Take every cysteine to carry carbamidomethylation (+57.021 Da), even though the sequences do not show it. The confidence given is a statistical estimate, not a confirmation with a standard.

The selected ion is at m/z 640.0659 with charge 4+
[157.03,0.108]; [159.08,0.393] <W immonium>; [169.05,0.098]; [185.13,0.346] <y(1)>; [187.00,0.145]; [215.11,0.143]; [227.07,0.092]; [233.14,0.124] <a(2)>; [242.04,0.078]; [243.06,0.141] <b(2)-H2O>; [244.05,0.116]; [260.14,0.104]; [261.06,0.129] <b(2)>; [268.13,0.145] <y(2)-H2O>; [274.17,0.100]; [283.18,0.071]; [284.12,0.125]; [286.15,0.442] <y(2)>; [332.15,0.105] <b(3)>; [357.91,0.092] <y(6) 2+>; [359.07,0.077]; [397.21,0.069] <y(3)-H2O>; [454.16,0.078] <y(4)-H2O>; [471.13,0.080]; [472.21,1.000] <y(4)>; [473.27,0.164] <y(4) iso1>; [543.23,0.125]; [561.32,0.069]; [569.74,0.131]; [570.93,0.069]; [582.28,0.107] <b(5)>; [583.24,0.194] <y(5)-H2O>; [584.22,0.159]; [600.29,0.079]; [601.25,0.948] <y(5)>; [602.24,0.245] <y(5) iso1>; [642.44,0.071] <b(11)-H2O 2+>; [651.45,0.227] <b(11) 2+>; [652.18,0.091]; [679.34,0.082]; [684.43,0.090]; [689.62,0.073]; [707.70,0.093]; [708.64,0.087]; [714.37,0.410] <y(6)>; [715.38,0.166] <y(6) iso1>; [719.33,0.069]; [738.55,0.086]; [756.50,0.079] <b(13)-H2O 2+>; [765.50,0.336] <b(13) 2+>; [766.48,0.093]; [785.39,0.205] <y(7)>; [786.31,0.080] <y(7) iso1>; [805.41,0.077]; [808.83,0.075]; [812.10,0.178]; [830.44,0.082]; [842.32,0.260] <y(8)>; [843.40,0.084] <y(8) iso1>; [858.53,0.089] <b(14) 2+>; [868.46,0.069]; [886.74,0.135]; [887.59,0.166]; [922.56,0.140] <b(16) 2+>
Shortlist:
- YPALHK(+8.01)PENQDIDWGALEGETR(+10.01): 99%
Mods: a heavy SILAC label on K6 and a heavy SILAC label on R22
Cleavages seen: 12 of 21
Protein: Plastin-2 (LCP1, P13796)
Location: 374-395
Residues the ladder does not order: Y1-P2, L4-H5, K6-D11, I12-D13, G19-E20

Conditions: The sample was prepared from Homo sapiens. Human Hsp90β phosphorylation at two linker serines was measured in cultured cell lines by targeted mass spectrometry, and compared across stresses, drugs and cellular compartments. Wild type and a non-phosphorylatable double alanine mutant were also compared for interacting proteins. Spectrometer: Orbitrap Fusion. Fragment masses are of low resolution, good to about 0.5 m/z.